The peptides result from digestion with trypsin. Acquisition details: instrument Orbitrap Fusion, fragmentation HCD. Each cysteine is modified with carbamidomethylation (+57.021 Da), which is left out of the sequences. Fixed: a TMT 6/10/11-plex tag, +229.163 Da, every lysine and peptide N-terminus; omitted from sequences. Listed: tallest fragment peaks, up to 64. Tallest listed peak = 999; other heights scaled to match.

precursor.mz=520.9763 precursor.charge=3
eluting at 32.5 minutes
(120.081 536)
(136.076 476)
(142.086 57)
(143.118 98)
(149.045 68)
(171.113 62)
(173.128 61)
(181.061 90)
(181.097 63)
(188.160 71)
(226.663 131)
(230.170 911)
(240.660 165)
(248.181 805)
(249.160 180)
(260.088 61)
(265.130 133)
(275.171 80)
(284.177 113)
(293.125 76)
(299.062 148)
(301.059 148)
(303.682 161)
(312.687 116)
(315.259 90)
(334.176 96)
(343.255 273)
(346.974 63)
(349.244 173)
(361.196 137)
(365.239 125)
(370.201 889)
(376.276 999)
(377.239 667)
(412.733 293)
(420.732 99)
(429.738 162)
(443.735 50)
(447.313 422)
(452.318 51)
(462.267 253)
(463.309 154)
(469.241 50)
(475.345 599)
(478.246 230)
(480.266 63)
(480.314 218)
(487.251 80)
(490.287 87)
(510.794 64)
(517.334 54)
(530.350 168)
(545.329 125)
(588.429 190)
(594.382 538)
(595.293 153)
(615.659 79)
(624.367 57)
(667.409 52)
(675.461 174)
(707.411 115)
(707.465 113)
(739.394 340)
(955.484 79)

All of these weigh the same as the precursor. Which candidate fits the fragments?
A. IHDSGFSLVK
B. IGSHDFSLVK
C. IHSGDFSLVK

Option C. Matching the b and y ions to the spectrum gives 11 for A, 11 for B and 14 for C.

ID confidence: firm
Peak identities: 376.276 -> y1 | 475.345 -> y2 | 588.429 -> y3 | 675.461 -> y4 | 343.255 -> b1 | 480.314 -> b2 | 240.660 -> b2++ | 284.177 -> b3++ | 624.367 -> b4 | 312.687 -> b4++ | 739.394 -> b5 | 370.201 -> b5++ | 443.735 -> b6++ | 487.251 -> b7++ | 275.171 -> b3-H2O++ | 303.682 -> b4-H2O++ | 361.196 -> b5-H2O++ | 955.484 -> b7-H2O | 478.246 -> b7-H2O++ | 315.259 -> a1 | 452.318 -> a2 | 260.088 -> internal SGD | 120.081 -> immonium F | 230.170 -> whole tag